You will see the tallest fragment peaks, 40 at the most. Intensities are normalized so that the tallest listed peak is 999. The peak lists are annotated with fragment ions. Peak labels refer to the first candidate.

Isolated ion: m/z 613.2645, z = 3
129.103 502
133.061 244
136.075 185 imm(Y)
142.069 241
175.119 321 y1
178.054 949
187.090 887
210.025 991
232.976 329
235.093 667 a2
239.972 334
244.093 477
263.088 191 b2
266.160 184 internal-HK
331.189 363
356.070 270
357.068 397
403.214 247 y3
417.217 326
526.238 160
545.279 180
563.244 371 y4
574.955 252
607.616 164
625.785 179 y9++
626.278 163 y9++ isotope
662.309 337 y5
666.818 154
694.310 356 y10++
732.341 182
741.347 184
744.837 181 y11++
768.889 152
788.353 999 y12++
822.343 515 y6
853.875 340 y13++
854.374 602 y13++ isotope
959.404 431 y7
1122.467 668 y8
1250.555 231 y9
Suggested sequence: MMSTHKYHC(cam)VC(cam)PMR [99%]
Molecular formula: C75H120N24O20S5 | Share of listed intensity explained: 48%

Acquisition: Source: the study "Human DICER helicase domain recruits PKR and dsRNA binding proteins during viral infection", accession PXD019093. The sample originates from Homo sapiens. Conditions of this sample: material: cell lysate; treatment: Semliki forest virus infection; extract: anti-HA immunoprecipitation. Instrument = Q Exactive.